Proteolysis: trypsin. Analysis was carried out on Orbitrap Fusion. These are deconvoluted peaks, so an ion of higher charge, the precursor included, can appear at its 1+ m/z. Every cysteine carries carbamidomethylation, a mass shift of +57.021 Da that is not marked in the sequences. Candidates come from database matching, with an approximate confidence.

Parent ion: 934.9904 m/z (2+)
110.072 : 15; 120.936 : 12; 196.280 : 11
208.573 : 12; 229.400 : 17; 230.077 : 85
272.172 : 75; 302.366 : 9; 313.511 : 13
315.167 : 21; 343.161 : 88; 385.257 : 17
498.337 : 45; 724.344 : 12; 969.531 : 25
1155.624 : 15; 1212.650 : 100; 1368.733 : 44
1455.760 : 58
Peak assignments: y11+ = 1212.650 | b3+ = 343.161 | b2+ = 230.077 | y2+ = 272.172 | y14+ = 1455.760 | y4+ = 498.337 | y13+ = 1368.733 | y8+ = 969.531 | a3+ = 315.167 | y3+ = 385.257 | y10+ = 1155.624
Putative peptide: NDLASGVGSVEQVDILPR 0.99
Molecular formula: C79H133N23O29 | Monoisotopic mass: 1867.9640 Da | Error: +1.2 ppm | Share of listed intensity explained: 85% | Cleavages seen: 10 of 17 | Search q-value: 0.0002 | Order not fixed by the main ion series: N1-D2, G6-V7, S9-V10, E11-D14, P17-R18